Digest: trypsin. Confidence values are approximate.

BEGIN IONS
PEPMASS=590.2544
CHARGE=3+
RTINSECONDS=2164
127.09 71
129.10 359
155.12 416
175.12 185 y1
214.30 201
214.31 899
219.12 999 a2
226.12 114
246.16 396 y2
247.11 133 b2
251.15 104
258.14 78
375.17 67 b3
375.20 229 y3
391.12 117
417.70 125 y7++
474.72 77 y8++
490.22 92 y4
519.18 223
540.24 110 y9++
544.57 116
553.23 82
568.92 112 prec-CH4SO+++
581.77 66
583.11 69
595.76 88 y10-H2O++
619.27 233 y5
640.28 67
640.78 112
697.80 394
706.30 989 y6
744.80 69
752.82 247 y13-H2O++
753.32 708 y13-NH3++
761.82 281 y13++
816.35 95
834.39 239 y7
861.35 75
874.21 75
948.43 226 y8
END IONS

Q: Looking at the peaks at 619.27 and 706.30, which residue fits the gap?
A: The step is 87.03; serine (S) has residue mass 87.03 and matches it.

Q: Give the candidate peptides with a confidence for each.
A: M(+15.99)VQDAEMNKSEDEAR
Probability correct: 0.99

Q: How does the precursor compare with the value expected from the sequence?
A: The theoretical value, m/z 590.2541, yields a relative error of +0.6 ppm.

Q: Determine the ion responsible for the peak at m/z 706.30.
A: m/z 706.30 = y6; the last 6 residues (SEDEAR), charge 1+.

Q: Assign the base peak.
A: That peak, m/z 219.12, is a2: the first 2 residues (MV), charge 1+, minus CO.